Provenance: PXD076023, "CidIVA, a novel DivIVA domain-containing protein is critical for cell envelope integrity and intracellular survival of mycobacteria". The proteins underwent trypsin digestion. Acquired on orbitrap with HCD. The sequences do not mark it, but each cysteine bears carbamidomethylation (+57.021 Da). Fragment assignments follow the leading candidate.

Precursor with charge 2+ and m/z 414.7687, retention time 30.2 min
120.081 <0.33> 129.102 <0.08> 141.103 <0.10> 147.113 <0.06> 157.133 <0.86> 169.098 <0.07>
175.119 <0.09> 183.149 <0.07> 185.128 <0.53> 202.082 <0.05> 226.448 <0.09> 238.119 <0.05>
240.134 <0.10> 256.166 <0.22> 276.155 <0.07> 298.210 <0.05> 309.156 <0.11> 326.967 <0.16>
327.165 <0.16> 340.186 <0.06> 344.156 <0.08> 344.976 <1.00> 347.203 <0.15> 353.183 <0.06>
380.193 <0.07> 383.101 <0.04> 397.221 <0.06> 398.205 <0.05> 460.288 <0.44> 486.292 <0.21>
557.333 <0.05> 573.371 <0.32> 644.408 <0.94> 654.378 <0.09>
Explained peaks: 175.119 y1 +R | 347.203 y3 +TA | 460.288 y4 +L | 573.371 y5 +I | 644.408 y6 +A | 185.128 b2 +AL | 256.166 b3 +A | 157.133 a2 | 298.210 LAI internal
Best match: ALAILTAR, secure
Modifications: none; Molecular formula: C37H69N11O10; Calculated mass: 827.5229 Da; Error: -0.0 ppm; Share of listed intensity explained: 52%; Backbone bonds with an ion: 5 of 7; Stretches of unproven order: A1-L2, T6-A7